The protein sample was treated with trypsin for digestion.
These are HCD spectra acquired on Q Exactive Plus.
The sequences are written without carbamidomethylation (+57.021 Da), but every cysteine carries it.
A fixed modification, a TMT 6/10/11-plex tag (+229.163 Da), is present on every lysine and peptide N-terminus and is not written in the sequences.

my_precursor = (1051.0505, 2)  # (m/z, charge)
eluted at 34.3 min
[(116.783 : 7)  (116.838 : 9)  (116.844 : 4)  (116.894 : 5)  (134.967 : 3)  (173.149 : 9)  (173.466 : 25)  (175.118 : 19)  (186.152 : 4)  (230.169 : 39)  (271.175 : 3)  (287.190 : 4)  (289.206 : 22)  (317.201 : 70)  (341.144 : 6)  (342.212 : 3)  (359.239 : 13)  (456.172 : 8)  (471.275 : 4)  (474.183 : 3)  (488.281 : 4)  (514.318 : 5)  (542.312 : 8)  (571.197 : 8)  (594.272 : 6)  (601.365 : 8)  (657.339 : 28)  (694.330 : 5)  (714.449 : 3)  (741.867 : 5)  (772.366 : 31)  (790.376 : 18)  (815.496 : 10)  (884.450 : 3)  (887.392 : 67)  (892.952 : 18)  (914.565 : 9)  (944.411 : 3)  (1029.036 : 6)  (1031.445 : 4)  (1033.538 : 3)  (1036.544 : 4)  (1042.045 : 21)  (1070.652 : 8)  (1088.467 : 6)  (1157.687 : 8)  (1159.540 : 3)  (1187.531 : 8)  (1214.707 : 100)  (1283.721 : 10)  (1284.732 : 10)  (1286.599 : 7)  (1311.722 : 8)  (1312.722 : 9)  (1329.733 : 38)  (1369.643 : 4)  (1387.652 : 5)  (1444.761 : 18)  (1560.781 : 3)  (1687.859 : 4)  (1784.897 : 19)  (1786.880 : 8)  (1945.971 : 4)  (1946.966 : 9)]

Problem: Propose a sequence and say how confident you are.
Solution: SPGADDN(deam)GSGVVTILEALR [confident, 99%]

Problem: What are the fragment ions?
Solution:
- y1, 175.118
- y3, 359.239
- y4, 488.281
- y5, 601.365
- y6, 714.449
- y7, 815.496
- y8, 914.565
- y10, 1070.652
- y11, 1157.687
- y12, 1214.707
- y13, 1329.733
- y14, 1444.761
- y17, 1687.859
- y18, 1784.897
- y18++, 892.952
- b1, 317.201
- b3, 471.275
- b4, 542.312
- b5, 657.339
- b6, 772.366
- b7, 887.392
- b8, 944.411
- b9, 1031.445
- b10, 1088.467
- b11, 1187.531
- b12, 1286.599
- b13, 1387.652
- y2-NH3, 271.175
- y3-NH3, 342.212
- y13-H2O, 1311.722
- b13-H2O, 1369.643
- a1, 289.206
- a4, 514.318
- a11, 1159.540
- precursor-H2O++, 1042.045
- int PGAD, 341.144
- int PGADD, 456.172
- int PGADDN(deam), 571.197
- cleaved tag, 230.169
- y13-H2O 13C, 1312.722